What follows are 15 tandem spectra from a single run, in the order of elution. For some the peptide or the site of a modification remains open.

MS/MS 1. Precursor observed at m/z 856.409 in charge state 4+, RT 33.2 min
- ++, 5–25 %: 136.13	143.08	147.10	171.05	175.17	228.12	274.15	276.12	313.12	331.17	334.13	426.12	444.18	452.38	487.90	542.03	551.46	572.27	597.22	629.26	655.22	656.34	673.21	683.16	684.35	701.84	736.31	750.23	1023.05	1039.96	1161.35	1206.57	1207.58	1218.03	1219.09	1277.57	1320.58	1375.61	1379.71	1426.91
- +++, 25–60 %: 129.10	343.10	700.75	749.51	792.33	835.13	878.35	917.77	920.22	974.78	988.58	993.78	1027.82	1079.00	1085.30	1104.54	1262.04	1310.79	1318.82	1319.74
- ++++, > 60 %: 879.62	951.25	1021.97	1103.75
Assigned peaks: y20++ = 1103.75 | y19++ = 1021.97 | y26+++ or b28+++ = 951.25 | y17++ = 920.22 | y18++ = 993.78 | y1-H2O = 129.10 | y25+++ = 917.77 | y29+++ = 1027.82 | y23++ = 1262.04 | b4 = 343.10 | b11 = 988.58 | y22++ = 1218.03 | b7 or y5 = 572.27 | y20+++ = 736.31 | y1 = 147.10 | b2 = 171.05 | b3 = 228.12 | y21++ or b23++ = 1161.35 | immonium Y = 136.13 | a2 = 143.08 | b8 = 673.21 | y25++ = 1375.61 | b5 = 444.18
Sequence: IGGDTGATIN[Deamidated]SNDYGFGGQKRPLDDGDQPEAKK
Confidence in the match: 45%
Next best: IGGDTGATINSN[Deamidated]DYGFGGQKRPLDDGDQPEAKK 30%; IGGDTGATINSNDYGFGGQKRPLDDGDQPEAKK isolated at M+1 10%; IGGDTGATINSNDYGFGGQKRPLDDGDQ[Deamidated]PEAKK 5%

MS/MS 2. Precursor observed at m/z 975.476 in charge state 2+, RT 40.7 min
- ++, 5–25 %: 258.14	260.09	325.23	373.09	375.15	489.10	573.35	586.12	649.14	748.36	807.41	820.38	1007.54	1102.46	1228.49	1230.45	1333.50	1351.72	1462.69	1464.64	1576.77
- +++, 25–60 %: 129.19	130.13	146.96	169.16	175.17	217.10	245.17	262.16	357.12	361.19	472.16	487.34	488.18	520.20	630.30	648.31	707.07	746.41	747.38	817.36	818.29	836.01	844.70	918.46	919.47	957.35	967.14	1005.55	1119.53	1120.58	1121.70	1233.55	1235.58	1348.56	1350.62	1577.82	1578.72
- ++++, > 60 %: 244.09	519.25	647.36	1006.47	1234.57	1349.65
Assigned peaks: y6 = 647.36 | y5 = 519.25 | y9 = 918.46 | y13 = 1348.56 | y10 = 1005.55 | y6 M+1 = 648.31 | y11 = 1119.53 | y7 = 746.41 | a2 = 217.10 | y5 M+1 = 520.20 | y2 = 262.16 | b4 = 488.18 | y8 = 817.36 | y1 = 175.17 | y12 = 1233.55 | y6-NH3 = 630.30 | y3 = 361.19 | b3 = 373.09 | y15 = 1576.77 | y11-NH3 = 1102.46 | a5 = 573.35
Sequence: LMQDLDNNSTAVQGTVSR isolated at M+1
Confidence in the match: 98%
Next best: -

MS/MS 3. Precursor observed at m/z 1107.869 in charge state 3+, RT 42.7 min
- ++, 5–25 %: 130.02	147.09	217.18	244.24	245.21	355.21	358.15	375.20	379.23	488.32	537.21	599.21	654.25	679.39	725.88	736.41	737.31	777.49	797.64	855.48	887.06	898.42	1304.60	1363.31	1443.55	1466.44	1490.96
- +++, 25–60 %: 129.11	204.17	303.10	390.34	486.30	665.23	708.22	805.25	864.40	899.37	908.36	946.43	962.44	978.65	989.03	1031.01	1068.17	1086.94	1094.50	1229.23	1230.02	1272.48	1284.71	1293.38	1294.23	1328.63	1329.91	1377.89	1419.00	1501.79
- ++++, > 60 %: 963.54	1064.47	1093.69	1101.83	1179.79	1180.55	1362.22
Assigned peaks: precursor-H2O+++ = 1101.83 | y21++ = 1179.79 | b8 = 963.54 | b19++ = 1093.69 | y18++ = 1031.01 | b17++ = 978.65 | y2 = 204.17 | y22++ = 1229.23 | y6 = 665.23 | b4 = 486.30 | y24+++ = 908.36 | y23++ = 1293.38 | b7 = 864.40 | y17++ = 962.44 | y4 = 390.34 | y1-H2O = 129.11 | b23++ = 1328.63 | y3 = 303.10 | b2 = 245.21 | b6 = 736.41 | a2 = 217.18 | b3 = 358.15 | b5 = 599.21 | b25++ = 1466.44 | y5 = 537.21 | b13++ = 777.49 | y1 = 147.09
Sequence: MLLQIHQVPAEHRESGETEPEEDQFSVGK isolated at M+1
Confidence in the match: 99%
Next best: -

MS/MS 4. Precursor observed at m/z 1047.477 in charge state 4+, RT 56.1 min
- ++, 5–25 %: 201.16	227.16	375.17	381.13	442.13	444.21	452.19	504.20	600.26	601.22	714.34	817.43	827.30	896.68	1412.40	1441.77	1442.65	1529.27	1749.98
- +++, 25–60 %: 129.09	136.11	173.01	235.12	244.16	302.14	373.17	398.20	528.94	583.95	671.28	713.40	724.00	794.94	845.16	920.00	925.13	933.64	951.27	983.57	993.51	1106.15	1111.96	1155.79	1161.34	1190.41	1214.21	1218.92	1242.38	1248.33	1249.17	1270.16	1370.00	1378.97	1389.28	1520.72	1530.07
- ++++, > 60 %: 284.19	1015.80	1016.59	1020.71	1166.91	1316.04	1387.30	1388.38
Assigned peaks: y23++ = 1387.30 | b3-H2O = 284.19 | y23+++ = 925.13 | y31+++ = 1218.92 | y28+++ = 1111.96 | immonium Y = 136.11 | b23++ = 1249.17 | b4 = 373.17 | y21++ = 1270.16 | b3 = 302.14 | b2 = 173.01 | b8-H2O = 671.28 | y14++ = 845.16 | y8++ = 504.20 | b5 = 444.21 | b7-H2O or y5-H2O = 600.26 | y3 = 375.17 | b14 = 1412.40
Sequence: ATEAASSAYYNPADPHNVYMPMDRPPPYAPYEDKKNN isolated at M+2
Confidence in the match: 90%
Next best: -

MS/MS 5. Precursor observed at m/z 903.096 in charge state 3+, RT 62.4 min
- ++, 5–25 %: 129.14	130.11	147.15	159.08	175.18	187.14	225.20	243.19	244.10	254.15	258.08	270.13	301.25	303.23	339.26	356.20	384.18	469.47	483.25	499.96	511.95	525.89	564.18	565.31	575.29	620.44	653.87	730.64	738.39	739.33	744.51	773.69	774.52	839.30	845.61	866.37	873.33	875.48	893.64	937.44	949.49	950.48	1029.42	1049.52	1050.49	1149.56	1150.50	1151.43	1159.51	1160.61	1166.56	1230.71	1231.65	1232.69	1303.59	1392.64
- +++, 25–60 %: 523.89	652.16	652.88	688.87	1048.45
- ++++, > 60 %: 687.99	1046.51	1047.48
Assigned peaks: b9 = 1046.51 | b9 M+1 = 1047.48 | b9++ = 523.89 | y1-H2O = 129.14 | b10 = 1159.51 | y1 = 147.15 | y14++ = 774.52 | b9-NH3 = 1029.42 | b16-H2O++ = 839.30 | b3-NH3 = 356.20 | y2-NH3 = 243.19 | b2 = 258.08
Sequence: QEDLKEMGDISSGMSSSIM[Oxidation]QLYLK isolated at M+1
Confidence in the match: 30%
Next best: QEDLKEMGDISSGM[Oxidation]SSSIMQLYLK isolated at M+1 25%; none of these 45%

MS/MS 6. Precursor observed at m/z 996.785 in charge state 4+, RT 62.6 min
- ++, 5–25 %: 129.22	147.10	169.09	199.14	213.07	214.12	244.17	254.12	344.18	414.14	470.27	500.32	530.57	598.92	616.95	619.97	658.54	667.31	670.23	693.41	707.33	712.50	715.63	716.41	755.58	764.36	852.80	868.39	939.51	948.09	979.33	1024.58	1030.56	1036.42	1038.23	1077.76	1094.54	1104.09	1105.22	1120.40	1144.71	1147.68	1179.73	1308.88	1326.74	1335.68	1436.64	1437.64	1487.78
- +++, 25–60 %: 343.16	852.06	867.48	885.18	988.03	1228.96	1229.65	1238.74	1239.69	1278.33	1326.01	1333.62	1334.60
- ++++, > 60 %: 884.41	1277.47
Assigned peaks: y27+++ = 884.41 | y26++ = 1277.47 | y27++ = 1326.01 | y3 = 343.16 | y26+++ = 852.06 | b12 = 1333.62 | y25++ = 1228.96 | b12 M+1 = 1334.60 | y12 = 1238.74 | b2 = 214.12 | y12++ = 619.97 | b9 = 1030.56 | y23++ = 1144.71 | b11++ = 616.95 | y1 = 147.10 | y22++ = 1094.54 | b12++ = 667.31 | b14++ = 764.36
Sequence: VNLKDKFNASDTPPPATISSAAALSFTPTSKPNATVPVK isolated at M+1
Confidence in the match: 85%
Next best: none of these 15%

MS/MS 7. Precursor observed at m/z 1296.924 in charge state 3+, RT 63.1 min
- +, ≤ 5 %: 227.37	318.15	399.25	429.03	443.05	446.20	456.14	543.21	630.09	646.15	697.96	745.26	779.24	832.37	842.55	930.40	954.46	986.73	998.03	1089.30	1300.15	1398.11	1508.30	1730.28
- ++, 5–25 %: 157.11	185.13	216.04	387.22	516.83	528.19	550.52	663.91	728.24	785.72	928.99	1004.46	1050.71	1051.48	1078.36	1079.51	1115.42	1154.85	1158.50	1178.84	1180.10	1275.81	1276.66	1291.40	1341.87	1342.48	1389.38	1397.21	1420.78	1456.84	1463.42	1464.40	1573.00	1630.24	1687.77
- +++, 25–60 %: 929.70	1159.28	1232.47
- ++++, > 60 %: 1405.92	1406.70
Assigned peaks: y24++ = 1405.92 | y21++ = 1232.47 | y20++ = 1159.28 | y16++ = 929.70 | y25++ = 1463.42 | y24-H2O++ = 1397.21 | y22++ = 1275.81 | b19-H2O++ or y18++ = 1050.71 | y28++ = 1630.24 | y29++ = 1687.77 | b11-NH3 = 1158.50 | y9++ = 550.52 | y27++ = 1573.00 | y11++ = 663.91 | a2 = 157.11 | b2 = 185.13 | b10 = 1078.36 | y4 = 528.19 | y19++ = 1115.42 | b4 = 387.22 | b7 = 745.26 | b8 = 832.37 | y6++ = 399.25 | y14++ = 842.55 | b6 = 630.09
Sequence: IADSQDDSMDPYSFSEQDSSLN[Deamidated]ENLSQSLRPQRK
Confidence in the match: 35%
Next best: IADSQDDSMDPYSFSEQDSSLNEN[Deamidated]LSQSLRPQRK 20%; IADSQDDSMDPYSFSEQDSSLNENLSQ[Deamidated]SLRPQRK 15%; IADSQDDSMDPYSFSEQ[Deamidated]DSSLNENLSQSLRPQRK 10%; none of these 20%

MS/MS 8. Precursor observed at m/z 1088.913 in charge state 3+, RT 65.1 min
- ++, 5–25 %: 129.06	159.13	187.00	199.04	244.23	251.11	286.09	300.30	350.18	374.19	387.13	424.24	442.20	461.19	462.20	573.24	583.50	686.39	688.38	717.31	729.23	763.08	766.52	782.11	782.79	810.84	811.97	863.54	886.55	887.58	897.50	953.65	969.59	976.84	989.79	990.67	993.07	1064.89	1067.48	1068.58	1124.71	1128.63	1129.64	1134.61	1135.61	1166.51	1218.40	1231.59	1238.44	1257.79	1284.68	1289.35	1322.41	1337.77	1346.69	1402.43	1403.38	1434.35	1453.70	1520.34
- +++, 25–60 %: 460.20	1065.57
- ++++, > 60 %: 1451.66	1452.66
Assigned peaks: y4 = 460.20 | y21++ = 1064.89 | b23++ = 1124.71 | b11 = 1134.61 | b8 = 863.54 | y10 = 1128.63 | y12 = 1284.68 | b20++ = 989.79 | b28++ = 1402.43 | y10 M+1 = 1129.64 | y5 = 573.24 | b16++ = 782.79 | y4 M+1 = 461.19 | b12 = 1231.59 | b26++ = 1289.35 | y6 = 686.39 | y8 = 886.55 | b27+++ = 897.50 | y4-H2O = 442.20 | b17++ = 810.84
Sequence: KRPGHSSILSAPSSSAGTEQGVLETVLLPMGR isolated at M+2
Confidence in the match: 85%
Next best: none of these 15%

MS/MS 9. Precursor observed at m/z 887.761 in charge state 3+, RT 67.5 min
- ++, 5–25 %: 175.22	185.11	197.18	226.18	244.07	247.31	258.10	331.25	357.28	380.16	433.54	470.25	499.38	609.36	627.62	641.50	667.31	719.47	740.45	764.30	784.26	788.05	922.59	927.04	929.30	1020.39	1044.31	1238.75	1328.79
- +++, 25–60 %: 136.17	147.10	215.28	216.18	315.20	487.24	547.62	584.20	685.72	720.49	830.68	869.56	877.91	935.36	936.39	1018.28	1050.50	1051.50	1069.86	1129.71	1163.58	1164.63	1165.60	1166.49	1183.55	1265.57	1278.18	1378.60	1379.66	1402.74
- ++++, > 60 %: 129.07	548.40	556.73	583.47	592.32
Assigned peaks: b11++ = 592.32 | b10++ = 556.73 | y1-H2O = 129.07 | y10 = 1163.58 | y12 = 1378.60 | y8 = 935.36 | y1 = 147.10 | immonium Y = 136.17 | y12 M+1 = 1379.66 | y10 M+1 = 1164.63 | y9 = 1050.50 | b11-NH3 = 1166.49 | b13++ or b19+++ = 685.72 | y6 = 720.49 | b11 = 1183.55 | b12-NH3 = 1265.57 | b14-H2O++ or b6 = 740.45 | b9++ = 499.38
Sequence: QYSHHSTVGDAVSQLDSQLMDITK isolated at M+1
Confidence in the match: 99%
Next best: -

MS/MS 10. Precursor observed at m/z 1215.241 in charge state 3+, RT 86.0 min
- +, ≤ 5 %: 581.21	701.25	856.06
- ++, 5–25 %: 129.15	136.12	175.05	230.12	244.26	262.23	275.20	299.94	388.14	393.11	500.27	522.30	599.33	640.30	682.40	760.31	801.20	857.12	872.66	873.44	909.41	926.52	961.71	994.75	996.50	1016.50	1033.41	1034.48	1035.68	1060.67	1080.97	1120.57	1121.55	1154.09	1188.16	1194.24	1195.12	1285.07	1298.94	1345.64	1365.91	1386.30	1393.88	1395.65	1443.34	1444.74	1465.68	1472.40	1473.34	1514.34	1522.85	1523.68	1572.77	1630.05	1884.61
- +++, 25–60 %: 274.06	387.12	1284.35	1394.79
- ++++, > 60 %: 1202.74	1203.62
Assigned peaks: y22++ = 1202.74 | b3 = 387.12 | b2 = 274.06 | y23++ = 1284.35 | y10 = 1033.41 | b4 = 500.27 | y27++ = 1472.40 | y4 = 522.30 | y28++ = 1522.85 | y10 M+1 = 1034.48 | immonium Y = 136.12 | b3 M+1 = 388.14 | y11 = 1120.57 | y14 = 1465.68 | y25++ = 1393.88 | y24++ = 1365.91 | y21++ = 1154.09 | b5 = 599.33 | y1 = 175.05 | y2 = 262.23 | b6-H2O = 682.40 | y10-NH3 = 1016.50 | b5-H2O = 581.21
Sequence: SWILVTGVGYYPPSQTHQYSEESPGGNADFLSR isolated at M+1
Confidence in the match: 80%
Next best: SWILVTGVGYYPPSQTHQ[Deamidated]YSEESPGGNADFLSR 10%; SWILVTGVGYYPPSQ[Deamidated]THQYSEESPGGNADFLSR 5%

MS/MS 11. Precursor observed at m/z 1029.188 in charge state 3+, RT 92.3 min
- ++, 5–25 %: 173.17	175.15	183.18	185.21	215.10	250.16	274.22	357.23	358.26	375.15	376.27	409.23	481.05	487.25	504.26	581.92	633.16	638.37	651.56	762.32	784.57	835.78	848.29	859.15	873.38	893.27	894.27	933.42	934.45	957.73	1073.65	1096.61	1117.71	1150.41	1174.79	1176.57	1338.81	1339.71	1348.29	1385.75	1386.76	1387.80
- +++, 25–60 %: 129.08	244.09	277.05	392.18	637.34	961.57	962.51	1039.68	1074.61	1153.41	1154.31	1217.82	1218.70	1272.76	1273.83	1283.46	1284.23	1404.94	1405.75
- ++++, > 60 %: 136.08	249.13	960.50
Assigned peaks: y8 = 960.50 | immonium Y = 136.08 | a2 = 249.13 | y20++ = 1217.82 | y8 M+1 = 961.57 | y21++ or b10-NH3 = 1283.46 | y5 = 637.34 | b2 = 277.05 | y23++ = 1404.94 | y19++ = 1153.41 | b3 = 392.18 | y11 = 1272.76 | y11 M+1 = 1273.83 | b15-H2O++ = 933.42 | y14++ = 835.78 | y9 = 1073.65 | y5 M+1 = 638.37 | y2 = 274.22 | y8++ = 481.05 | y15++ = 893.27 | y1 = 175.15 | y12 = 1385.75 | y12 M+1 = 1386.76 | b6-H2O or y13++ = 762.32 | y16++ = 957.73
Sequence: YLDQMEDLYEDFHIAKLPLLPHEVR isolated at M+1
Confidence in the match: 98%
Next best: -

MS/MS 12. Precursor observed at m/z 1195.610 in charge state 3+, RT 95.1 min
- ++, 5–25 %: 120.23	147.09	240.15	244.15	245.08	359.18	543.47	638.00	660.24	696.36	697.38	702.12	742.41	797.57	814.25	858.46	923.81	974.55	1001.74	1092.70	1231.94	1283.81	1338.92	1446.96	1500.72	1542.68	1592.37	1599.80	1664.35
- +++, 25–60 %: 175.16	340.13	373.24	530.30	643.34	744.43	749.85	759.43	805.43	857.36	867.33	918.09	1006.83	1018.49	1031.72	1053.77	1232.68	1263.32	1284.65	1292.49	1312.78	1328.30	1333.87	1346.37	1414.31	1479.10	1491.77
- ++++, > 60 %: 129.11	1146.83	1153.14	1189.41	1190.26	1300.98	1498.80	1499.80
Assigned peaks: y13 or b15 = 1498.80 | precursor-H2O+++ = 1189.41 | y6 = 744.43 | y13++ or b15++ = 749.85 | b10 = 1018.49 | b7 = 759.43 | y4 = 530.30 | y1 = 175.16 | y5 = 643.34 | b17++ or y7 = 857.36 | y9 = 1031.72 | b16 = 1599.80 | y23++ = 1283.81 | b6 = 660.24 | b7-NH3 = 742.41
Sequence: TSNPFLVTGTPNPTATNPFQPNQQSSLTLNQLR isolated at M+1
Confidence in the match: 85%
Next best: none of these 15%

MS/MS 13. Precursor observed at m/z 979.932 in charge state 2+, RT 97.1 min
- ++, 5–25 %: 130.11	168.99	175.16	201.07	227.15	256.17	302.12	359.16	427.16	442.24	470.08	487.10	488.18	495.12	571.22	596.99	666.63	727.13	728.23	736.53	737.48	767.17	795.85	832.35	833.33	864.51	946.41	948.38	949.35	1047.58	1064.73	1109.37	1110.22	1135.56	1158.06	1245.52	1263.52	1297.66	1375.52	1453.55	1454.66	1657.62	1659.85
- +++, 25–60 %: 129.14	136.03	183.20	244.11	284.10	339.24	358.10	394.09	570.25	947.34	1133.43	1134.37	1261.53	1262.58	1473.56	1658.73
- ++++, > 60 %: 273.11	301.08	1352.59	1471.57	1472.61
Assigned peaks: a2 = 273.11 | y11 = 1471.57 | b2 = 301.08 | immonium Y = 136.03 | y8 = 1133.43 | b2-NH3 = 284.10 | y4 = 570.25 | b3 = 358.10 | y9 = 1261.53 | y7 = 947.34 | y9 M+1 = 1262.58 | y6 = 832.35 | y11-H2O = 1453.55 | y1 = 175.16 | y13 = 1657.62 | b9-NH3 = 1109.37 | a10 = 1245.52 | y6 M+1 = 833.33 | b4 = 487.10 | y7 M+1 = 948.38 | b9-NH3 M+1 = 1110.22 | y11-H2O M+1 = 1454.66 | b4-NH3 = 470.08 | y4 M+1 = 571.22 | y11++ = 736.53
Sequence: NWGEPIQWDFDMYTR isolated at M+1
Confidence in the match: 99%
Next best: -

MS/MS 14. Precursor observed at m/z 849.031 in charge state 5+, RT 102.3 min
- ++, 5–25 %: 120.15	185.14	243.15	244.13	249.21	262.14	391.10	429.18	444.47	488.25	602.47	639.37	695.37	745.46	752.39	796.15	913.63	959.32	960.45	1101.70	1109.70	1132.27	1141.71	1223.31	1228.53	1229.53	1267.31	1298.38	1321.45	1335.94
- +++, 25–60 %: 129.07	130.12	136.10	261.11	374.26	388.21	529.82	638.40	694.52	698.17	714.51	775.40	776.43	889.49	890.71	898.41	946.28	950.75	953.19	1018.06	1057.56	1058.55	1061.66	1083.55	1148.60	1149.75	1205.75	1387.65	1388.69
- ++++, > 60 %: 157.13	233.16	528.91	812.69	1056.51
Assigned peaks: a2 = 157.13 | y10 = 1056.51 | y10++ = 528.91 | y1-H2O = 129.07 | y7 = 775.40 | immonium Y = 136.10 | y10 M+1 = 1057.56 | y6 = 638.40 | y13++ = 694.52 | y13 = 1387.65 | y19++ = 1018.06 | y16++ = 889.49 | y7++ = 388.21 | y20++ = 1061.66 | y13 M+1 = 1388.69 | b20++ = 1132.27 | b2 = 185.14 | y9 = 959.32 | y11++ = 602.47 | immonium F = 120.15 | b22-H2O++ = 1223.31 | y33+++ = 1228.53 | y24++ = 1298.38 | b24+++ = 913.63 | y6 M+1 = 639.37
Sequence: ALPYLNQDFEALRNECLQSGSLFKDPSFPAIHSSLGFK isolated at M+1
Confidence in the match: 85%
Next best: none of these 15%

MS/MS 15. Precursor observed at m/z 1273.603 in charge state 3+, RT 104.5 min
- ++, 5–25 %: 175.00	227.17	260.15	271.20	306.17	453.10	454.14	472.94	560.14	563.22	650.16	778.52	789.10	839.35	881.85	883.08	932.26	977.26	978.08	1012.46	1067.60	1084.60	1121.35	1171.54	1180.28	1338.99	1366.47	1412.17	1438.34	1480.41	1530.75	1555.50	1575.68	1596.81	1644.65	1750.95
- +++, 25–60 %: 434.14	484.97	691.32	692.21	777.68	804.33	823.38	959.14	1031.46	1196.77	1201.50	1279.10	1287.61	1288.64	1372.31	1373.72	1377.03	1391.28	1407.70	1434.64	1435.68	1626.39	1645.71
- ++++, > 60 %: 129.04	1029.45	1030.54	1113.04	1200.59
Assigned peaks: y8 = 1029.45 | y10 = 1200.59 | a12 = 1288.64 | y11 = 1287.61 | y12 = 1434.64 | y10 M+1 = 1201.50 | y5 = 691.32 | y14++ = 823.38 | y24++ = 1372.31 | y3 = 434.14 | y6 = 804.33 | y4 = 563.22 | y2 = 306.17 | y25-NH3++ or y25-H2O++ = 1412.17 | y20++ = 1180.28 | y8-NH3 = 1012.46 | y1 = 175.00 | y13-NH3 = 1530.75
Sequence: SMMQSLGQNPELAAQVMQNNPLFSGNPQLQEQMR isolated at M+2
Confidence in the match: 70%
Next best: SMMQSLGQNPELAAQVMQNNPLFSGN[Deamidated]PQLQEQMR isolated at M+1 5%; none of these 25%

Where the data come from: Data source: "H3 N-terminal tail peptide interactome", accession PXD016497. Source species: Xenopus laevis. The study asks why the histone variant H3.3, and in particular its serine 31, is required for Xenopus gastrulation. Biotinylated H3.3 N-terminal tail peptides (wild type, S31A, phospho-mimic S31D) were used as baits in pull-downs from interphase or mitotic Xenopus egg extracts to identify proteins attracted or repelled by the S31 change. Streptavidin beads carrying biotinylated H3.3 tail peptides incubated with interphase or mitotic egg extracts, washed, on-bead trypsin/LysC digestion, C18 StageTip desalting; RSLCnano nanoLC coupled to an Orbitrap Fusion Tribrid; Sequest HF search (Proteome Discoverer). Experimental condition: material: egg extract; extract: biotinylated H3.3 N-terminal tail peptide pull-down, streptavidin beads. The digesting enzyme was trypsin. The method of fragmentation was HCD. Expect fragment mass errors of up to 0.5 m/z.